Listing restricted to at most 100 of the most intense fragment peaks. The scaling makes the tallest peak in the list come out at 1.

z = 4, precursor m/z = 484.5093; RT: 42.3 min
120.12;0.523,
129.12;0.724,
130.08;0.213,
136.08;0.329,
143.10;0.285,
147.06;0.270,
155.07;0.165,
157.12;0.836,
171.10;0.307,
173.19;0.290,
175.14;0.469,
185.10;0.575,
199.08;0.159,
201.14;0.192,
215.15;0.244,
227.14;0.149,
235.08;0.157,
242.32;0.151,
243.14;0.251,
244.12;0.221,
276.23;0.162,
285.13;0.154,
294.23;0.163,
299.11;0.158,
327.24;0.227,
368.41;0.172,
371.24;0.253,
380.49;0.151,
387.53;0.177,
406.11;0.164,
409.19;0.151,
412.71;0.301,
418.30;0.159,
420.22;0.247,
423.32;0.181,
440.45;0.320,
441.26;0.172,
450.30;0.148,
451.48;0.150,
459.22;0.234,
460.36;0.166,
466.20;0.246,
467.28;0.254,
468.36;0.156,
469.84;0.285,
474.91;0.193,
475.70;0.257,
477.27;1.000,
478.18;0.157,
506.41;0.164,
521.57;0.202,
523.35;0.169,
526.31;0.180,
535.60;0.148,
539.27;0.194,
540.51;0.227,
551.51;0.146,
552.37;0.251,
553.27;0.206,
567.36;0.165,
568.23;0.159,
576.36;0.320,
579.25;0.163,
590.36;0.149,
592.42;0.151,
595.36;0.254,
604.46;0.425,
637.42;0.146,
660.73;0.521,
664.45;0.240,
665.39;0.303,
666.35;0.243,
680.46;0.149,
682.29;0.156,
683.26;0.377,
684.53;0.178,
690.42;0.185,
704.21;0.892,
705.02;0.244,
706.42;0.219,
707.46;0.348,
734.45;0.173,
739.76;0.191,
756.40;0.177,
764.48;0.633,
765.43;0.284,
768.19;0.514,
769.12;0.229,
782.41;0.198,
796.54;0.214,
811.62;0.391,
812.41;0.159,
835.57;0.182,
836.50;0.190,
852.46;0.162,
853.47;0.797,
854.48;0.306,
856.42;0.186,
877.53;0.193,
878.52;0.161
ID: AIESGASLEEIKQEFKR, 0.99
Calculated mass: 1934.0109 Da
Cleavages seen: 11 of 16
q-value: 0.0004
From protein: JmjC domain-containing protein (A0A913X8R2)
Protein positions: 19-35
Species: Exaiptasia diaphana
Observed mass: 1934.008 Da
Order not fixed by the main ion series: A1-I2, L8-I11, F15-K16
Peaks accounted for: 704.21 = y11 2+, 157.12 = a2 or y1-H2O, 185.10 = b2, 120.12 = imm F, 660.73 = y10 2+, 768.19 = y13 2+, 175.14 = y1, 811.62 = y14 2+, 707.46 = y5, 739.76 = y12 2+, 835.57 = y6, 579.25 = y4, 450.30 = y3

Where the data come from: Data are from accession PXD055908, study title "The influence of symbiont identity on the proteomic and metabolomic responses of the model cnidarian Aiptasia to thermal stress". Species sampled: Exaiptasia diaphana. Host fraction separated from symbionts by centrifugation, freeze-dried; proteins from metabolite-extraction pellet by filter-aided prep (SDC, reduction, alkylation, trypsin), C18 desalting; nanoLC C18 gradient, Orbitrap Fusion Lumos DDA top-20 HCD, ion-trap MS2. Sample details: material: host tissue fraction (symbionts removed). Peptides were generated by digestion with trypsin. Acquired on Orbitrap Fusion Lumos with HCD. Expect fragment mass errors of up to 0.5 m/z.